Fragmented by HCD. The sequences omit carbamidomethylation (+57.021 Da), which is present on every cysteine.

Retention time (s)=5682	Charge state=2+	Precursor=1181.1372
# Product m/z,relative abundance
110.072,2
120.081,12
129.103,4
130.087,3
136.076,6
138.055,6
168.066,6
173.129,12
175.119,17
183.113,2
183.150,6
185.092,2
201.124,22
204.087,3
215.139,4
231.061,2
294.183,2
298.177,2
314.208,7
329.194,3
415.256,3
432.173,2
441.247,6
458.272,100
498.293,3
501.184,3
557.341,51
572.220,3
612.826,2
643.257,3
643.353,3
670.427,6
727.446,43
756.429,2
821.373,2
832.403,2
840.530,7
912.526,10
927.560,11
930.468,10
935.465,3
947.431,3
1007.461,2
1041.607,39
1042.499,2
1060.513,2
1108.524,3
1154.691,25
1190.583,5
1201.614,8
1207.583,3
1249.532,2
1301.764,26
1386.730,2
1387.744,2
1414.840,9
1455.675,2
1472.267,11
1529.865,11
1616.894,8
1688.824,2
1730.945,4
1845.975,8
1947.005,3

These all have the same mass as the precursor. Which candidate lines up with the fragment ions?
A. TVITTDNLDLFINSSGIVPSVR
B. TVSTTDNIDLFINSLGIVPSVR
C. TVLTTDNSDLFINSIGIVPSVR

Chosen: C (TVLTTDNSDLFINSIGIVPSVR).

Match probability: 0.99
Peak annotations: 120.081 [imm F], 173.129 [a2], 175.119 [y1], 183.113 [b2-H2O], 185.092 [internal PS], 201.124 [b2], 215.139 [internal LT], 314.208 [b3], 415.256 [b4], 432.173 [internal TTDN], 441.247 [y4-NH3], 458.272 [y4], 498.293 [b5-H2O], 557.341 [y5], 670.427 [y6], 727.446 [y7], 756.429 [y14-H2O++], 832.403 [b8], 840.530 [y8], 927.560 [y9], 947.431 [b9], 1041.607 [y10], 1042.499 [b10-H2O], 1060.513 [b10], 1154.691 [y11], 1207.583 [b11], 1301.764 [y12], 1414.840 [y13], 1529.865 [y14], 1616.894 [y15], 1730.945 [y16], 1845.975 [y17], 1947.005 [y18]